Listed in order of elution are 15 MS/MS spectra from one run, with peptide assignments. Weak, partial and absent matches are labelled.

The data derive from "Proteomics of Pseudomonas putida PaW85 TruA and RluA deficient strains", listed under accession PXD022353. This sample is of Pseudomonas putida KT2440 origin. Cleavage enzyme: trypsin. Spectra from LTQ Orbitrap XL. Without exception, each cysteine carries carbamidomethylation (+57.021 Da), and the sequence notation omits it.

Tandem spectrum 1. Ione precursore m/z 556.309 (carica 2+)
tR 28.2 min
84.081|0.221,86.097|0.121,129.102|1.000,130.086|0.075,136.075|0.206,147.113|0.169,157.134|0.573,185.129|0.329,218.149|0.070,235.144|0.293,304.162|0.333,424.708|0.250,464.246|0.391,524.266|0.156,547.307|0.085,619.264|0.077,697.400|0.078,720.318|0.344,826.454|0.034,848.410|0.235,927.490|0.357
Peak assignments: 147.113 y1, 218.149 y2, 697.400 y6, 927.490 y8, 464.246 y8++, 185.129 b2, 129.102 y1-H2O, 130.086 y1-NH3, 157.134 a2, 547.307 p-H2O++, 84.081 immonium K-NH3, 86.097 immonium L/I
First choice: AITEHVDKAK (strong); else ALTEHVDKAK (very weak)
The sequence fits with Ile and with Leu.
Intensity explained: 64%; Taxon: Pseudomonas putida

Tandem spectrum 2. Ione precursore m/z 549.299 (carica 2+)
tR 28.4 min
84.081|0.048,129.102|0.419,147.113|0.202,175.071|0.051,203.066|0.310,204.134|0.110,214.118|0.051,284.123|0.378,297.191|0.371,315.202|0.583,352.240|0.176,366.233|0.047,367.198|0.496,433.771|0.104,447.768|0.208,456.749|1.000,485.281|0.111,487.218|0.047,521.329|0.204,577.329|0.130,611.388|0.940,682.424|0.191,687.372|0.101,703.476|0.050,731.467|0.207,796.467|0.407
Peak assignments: 147.113 y1, 315.202 y3, 611.388 y6, 682.424 y7, 796.467 y8, 203.066 b2, 487.218 b5, 129.102 y1-H2O, 297.191 y3-H2O, 284.123 b3-H2O, 175.071 a2, 214.118 internal VN, 84.081 immonium K-NH3
First choice: DSVNAPAKPAK (very strong)
Intensity explained: 58%; Taxon: Pseudomonas putida
Likely also present: RVKHPIYGK, 2+, precursor 549.33. Ions: 204.134 y2, 367.198 y3, 521.329 b4, 577.329 y5, 731.467 b6

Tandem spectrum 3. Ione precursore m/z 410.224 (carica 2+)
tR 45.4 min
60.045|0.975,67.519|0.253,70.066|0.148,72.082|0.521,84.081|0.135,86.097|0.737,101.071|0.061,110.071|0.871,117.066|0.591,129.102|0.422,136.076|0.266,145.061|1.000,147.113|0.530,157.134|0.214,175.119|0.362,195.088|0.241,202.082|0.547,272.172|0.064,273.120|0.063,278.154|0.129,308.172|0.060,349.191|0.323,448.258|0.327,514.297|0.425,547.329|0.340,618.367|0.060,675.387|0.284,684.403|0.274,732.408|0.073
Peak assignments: 147.113 y1, 278.154 y2, 349.191 y3, 448.258 y4, 547.329 y5, 618.367 y6, 675.387 y7, 732.408 y8, 145.061 b2, 202.082 b3, 273.120 b4, 129.102 y1-H2O, 60.045 a1, 117.066 a2, 72.082 immonium V, 84.081 immonium K-NH3
First choice: SGGAVVAMK (very strong)
Intensity explained: 61%; Taxon: Pseudomonas putida

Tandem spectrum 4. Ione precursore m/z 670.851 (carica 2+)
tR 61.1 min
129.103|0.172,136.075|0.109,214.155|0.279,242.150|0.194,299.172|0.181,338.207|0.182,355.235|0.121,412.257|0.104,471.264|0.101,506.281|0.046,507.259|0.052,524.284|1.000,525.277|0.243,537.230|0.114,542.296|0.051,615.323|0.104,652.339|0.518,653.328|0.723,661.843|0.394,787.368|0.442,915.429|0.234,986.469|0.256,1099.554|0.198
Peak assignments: 471.264 y4, 615.323 y6, 787.368 y8, 915.429 y9, 986.469 y10, 1099.554 y11, 242.150 b2, 355.235 b3, 338.207 b3-NH3, 214.155 a2, 661.843 p-H2O++
First choice: QLLAQGDGSPQAR (very strong)
Intensity explained: 43%; Taxon: Pseudomonas putida

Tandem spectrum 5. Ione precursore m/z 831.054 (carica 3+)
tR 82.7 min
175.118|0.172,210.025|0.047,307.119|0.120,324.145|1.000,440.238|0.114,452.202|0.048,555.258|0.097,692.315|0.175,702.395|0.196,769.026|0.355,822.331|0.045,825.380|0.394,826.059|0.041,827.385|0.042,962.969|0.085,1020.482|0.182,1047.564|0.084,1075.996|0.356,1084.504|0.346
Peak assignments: 175.118 y1, 440.238 y3, 555.258 y4, 692.315 y5, 827.385 y13++, 962.969 y16++, 1020.482 y17++, 1084.504 y18++, 769.026 y19+++, 324.145 b2, 452.202 b3, 1075.996 y18-NH3++, 825.380 p-NH3+++
First choice: WHQDATVTAEQYQQLHDQHR (strong)
Intensity explained: 86%; Taxon: Pseudomonas putida

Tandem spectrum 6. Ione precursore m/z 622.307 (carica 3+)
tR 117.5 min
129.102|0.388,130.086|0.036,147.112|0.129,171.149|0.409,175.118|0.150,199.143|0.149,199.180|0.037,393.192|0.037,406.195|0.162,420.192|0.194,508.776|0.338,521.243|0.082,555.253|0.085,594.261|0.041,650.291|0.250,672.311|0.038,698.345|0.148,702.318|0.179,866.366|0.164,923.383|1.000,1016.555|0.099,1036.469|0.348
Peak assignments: 175.118 y1, 393.192 y3, 521.243 y4, 650.291 y5, 866.366 y7, 923.383 y8, 1036.469 y9, 199.143 b2, 698.345 b8-H2O, 171.149 a2
First choice: VVSASNASIIGSEEQSMR (strong)
Intensity explained: 61%; Taxon: Pseudomonas putida

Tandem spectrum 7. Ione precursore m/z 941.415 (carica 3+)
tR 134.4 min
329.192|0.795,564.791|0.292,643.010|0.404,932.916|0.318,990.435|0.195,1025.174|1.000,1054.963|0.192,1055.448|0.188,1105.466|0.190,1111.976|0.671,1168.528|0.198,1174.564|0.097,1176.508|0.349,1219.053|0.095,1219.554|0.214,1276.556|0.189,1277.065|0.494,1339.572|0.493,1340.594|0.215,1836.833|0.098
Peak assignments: 564.791 y10++, 932.916 y16++, 990.435 y17++, 1054.963 y18++, 1111.976 y19++, 1168.528 y20++, 1219.053 y21++, 1276.556 y22++, 1340.594 y23++, 1105.466 b10, 1176.508 b11, 1219.554 y21++ 13C, 1277.065 y22++ 13C
First choice: AAQDTLNEDFAGCWDAPGERDKAER (strong)
Intensity explained: 54%; Taxon: Pseudomonas putida

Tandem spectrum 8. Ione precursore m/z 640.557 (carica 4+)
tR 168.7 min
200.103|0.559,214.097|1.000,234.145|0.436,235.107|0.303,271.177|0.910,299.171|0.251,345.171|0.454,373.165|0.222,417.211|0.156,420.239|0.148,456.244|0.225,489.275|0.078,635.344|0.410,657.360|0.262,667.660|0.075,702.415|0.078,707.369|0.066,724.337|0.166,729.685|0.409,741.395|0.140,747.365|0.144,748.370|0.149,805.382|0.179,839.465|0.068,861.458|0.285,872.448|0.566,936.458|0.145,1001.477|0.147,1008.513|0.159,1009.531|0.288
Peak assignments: 234.145 y2, 702.415 y7, 839.465 y8, 420.239 y8++, 936.458 y17++, 667.660 y18+++, 729.685 y19+++, 373.165 b2, 345.171 a2
First choice: WWWEESTQKECGLHAGNLISK (strong)
Intensity explained: 24%; Taxon: Pseudomonas putida

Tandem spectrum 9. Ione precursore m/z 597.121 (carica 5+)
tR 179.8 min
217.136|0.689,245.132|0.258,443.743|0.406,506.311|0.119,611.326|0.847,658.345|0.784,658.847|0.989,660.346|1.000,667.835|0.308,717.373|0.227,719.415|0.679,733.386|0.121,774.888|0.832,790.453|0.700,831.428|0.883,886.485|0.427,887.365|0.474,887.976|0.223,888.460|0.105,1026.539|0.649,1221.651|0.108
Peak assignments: 1026.539 y9, 667.835 y12++, 717.373 y13++, 774.888 y14++, 831.428 y15++, 887.976 y16++, 1221.651 b23-H2O++
First choice: NVNWQGKPVALLLDVGHNPHAAQYLAR (weak)

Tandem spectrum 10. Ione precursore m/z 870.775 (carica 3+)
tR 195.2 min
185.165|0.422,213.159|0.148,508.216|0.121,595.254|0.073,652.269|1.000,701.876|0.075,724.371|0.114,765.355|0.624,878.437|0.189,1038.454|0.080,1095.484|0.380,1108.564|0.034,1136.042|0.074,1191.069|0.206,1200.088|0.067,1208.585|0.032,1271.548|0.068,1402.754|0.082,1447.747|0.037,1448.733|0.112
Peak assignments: 508.216 y5, 595.254 y6, 652.269 y7, 765.355 y8, 878.437 y9, 1038.454 y10, 1095.484 y11, 1208.585 y12, 213.159 b2, 1402.754 b13, 701.876 b13++, 1191.069 y23-NH3++, 185.165 a2
First choice: IVQNLNLHLNAGDIGCLLGSSGCGK (strong)
Intensity explained: 87%; Taxon: Pseudomonas putida

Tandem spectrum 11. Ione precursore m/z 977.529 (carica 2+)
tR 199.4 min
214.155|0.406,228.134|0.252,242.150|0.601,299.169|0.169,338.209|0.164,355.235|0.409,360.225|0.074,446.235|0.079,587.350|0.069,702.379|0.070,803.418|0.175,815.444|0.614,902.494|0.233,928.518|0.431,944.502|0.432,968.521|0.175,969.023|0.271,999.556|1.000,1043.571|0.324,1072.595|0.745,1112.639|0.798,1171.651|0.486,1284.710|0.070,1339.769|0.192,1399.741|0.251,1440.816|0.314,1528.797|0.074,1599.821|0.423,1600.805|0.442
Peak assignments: 360.225 y3, 587.350 y5, 702.379 y6, 944.502 y8, 1043.571 y9, 1284.710 y11, 1399.741 y12, 1528.797 y13, 1599.821 y14, 242.150 b2, 355.235 b3, 338.209 b3-NH3, 214.155 a2, 968.521 p-H2O++, 969.023 p-NH3++, 228.134 internal QV
First choice: QLIAEDLQVELDQVNVK (very strong)
Intensity explained: 42%; Taxon: Pseudomonas putida

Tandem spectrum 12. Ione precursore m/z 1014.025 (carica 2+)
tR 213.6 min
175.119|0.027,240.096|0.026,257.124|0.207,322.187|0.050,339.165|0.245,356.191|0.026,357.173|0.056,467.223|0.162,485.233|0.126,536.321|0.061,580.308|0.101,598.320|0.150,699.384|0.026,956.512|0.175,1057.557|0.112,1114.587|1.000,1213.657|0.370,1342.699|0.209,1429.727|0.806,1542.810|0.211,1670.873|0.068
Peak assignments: 175.119 y1, 322.187 y2, 536.321 y4, 699.384 y5, 956.512 y8, 1057.557 y9, 1114.587 y10, 1213.657 y11, 1342.699 y12, 1429.727 y13, 1542.810 y14, 1670.873 y15, 357.173 b3, 485.233 b4, 598.320 b5, 339.165 b3-H2O, 467.223 b4-H2O, 580.308 b5-H2O, 257.124 internal QQ, 356.191 internal VQQ
First choice: EVQQLSEVGTGSLYTLFR (very strong)
Intensity explained: 99%; Taxon: Pseudomonas putida

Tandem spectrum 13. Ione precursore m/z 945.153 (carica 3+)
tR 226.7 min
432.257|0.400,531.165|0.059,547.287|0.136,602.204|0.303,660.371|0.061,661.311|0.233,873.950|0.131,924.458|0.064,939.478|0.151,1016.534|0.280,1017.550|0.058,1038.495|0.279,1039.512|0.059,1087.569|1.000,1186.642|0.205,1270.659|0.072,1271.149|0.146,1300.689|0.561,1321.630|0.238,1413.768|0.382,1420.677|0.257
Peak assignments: 432.257 y3, 547.287 y4, 660.371 y5, 1016.534 y8, 1087.569 y9, 1186.642 y10, 1300.689 y11, 1413.768 y12, 924.458 b8, 1038.495 b10, 1321.630 b13, 661.311 b13++, 1420.677 b14, 873.950 b17++, 939.478 p-NH3+++
First choice: YRFDLGTAGGPEGVLNVADQLIDKER (strong)
Intensity explained: 86%; Taxon: Pseudomonas putida

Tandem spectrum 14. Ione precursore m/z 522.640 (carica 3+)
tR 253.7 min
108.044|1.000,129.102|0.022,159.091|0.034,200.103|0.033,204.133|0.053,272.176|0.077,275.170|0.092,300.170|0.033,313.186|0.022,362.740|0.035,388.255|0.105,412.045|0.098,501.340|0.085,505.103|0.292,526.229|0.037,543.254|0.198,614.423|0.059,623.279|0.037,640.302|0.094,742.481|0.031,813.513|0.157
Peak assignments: 204.133 y2, 275.170 y3, 388.255 y4, 501.340 y5, 614.423 y6, 742.481 y7, 813.513 y8, 300.170 b2, 543.254 b4, 640.302 b5, 129.102 y1-H2O, 526.229 b4-NH3, 623.279 b5-NH3, 272.176 a2, 200.103 internal AQ, 313.186 internal LAQ, 159.091 immonium W
First choice: WIENPLAQLILAGK (very strong)
Intensity explained: 45%; Taxon: Pseudomonas putida

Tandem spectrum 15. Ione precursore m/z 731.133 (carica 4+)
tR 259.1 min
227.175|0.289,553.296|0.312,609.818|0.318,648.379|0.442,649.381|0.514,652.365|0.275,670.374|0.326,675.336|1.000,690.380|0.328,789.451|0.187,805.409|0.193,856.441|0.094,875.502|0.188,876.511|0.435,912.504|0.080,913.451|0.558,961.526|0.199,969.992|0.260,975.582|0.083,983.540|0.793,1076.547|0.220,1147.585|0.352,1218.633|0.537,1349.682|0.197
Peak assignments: 690.380 y6, 789.451 y7, 961.526 y9, 1076.547 y10, 1147.585 y11, 1218.633 y12, 609.818 y12++, 1349.682 y13, 675.336 y13++, 805.409 y15++, 913.451 y17++, 969.992 y18++, 670.374 b7, 912.504 b9, 983.540 b10, 553.296 b6-H2O, 652.365 b7-H2O
First choice: LGAEVTVLEALDTFLMAADTAVSKEAQK (strong)
Intensity explained: 75%